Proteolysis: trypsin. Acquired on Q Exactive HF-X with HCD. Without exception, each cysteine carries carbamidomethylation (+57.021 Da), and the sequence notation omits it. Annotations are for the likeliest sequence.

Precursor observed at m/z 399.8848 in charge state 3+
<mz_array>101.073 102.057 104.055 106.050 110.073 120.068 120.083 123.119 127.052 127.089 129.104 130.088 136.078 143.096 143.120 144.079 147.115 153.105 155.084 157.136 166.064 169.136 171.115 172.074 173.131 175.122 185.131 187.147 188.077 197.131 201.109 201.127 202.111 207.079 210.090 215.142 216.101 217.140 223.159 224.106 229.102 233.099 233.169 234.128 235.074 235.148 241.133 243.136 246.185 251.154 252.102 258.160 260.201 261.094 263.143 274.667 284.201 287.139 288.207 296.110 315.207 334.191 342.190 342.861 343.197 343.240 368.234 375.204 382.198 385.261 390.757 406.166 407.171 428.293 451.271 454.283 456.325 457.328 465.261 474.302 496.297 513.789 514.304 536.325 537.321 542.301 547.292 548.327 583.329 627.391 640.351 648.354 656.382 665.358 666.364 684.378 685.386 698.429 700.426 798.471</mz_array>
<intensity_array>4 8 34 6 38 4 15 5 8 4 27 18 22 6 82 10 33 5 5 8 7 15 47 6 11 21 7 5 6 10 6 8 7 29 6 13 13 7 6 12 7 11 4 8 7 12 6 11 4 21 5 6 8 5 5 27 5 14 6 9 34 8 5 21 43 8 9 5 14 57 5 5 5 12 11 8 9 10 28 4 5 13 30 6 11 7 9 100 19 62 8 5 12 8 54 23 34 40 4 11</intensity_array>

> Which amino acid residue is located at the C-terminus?
Arginine, symbol R.

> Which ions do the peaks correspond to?
immonium M at 104.055 | immonium H at 110.073 | immonium Y at 136.078 | a2 at 144.079 | b2 at 172.074 | y1 at 175.122 | a3 at 241.133 | b3-NH3 at 252.102 | y4++ at 274.667 | y2 at 288.207 | int PML at 342.190 | y8+++ at 342.861 | y5++ at 343.197 | int MLH at 382.198 | y3 at 451.271 | y7++ at 465.261 | y8++ at 513.789 | y9++ at 542.301 | y4 at 548.327 | y5 at 685.386 | y6 at 798.471

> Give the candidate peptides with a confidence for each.
NGPMLHPYLR
P(correct): 99%
Lower-ranked matches: none found